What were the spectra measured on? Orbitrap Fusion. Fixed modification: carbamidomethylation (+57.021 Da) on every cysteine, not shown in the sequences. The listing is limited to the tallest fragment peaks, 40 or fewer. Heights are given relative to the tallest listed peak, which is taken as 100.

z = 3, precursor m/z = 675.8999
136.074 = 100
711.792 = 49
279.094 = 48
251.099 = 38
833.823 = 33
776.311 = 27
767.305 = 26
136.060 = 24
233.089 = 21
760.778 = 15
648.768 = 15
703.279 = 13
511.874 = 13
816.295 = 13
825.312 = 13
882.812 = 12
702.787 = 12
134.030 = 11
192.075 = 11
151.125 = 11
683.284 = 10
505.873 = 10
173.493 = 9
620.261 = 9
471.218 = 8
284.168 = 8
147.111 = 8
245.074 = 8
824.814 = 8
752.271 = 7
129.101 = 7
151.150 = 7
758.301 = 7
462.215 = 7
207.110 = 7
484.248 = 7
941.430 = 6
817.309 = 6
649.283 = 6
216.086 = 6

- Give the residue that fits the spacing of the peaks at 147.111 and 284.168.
  Measured gap 137.057 versus residue mass 137.059: a match to histidine (H).

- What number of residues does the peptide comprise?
  18 amino acid residues.

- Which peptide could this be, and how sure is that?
  * YDEGS[Phospho]GGS[Phospho]GDEGRDEAHK (confidence 0.99)

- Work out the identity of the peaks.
  129.101 -> y1-H2O | 136.074 -> imm(Y) | 147.111 -> y1 | 245.074 -> internal DE | 251.099 -> a2 | 279.094 -> b2 | 284.168 -> y2 | 462.215 -> y8-H2O++ | 471.218 -> y8++ | 484.248 -> y4 | 620.261 -> y12-H3PO4++ | 648.768 -> y13-H3PO4++ | 760.778 -> y15-H3PO4++ | 882.812 -> y17-H3PO4++ | 941.430 -> y8

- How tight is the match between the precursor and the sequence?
  Calculated m/z 675.9002 implies an error of -0.4 ppm.

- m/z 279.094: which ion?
  The peak at m/z 279.094 is the ion b2, which here means the first 2 residues (YD), charge 1+.

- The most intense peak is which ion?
  Peak m/z 136.074 -> imm(Y): the immonium ion of tyrosine.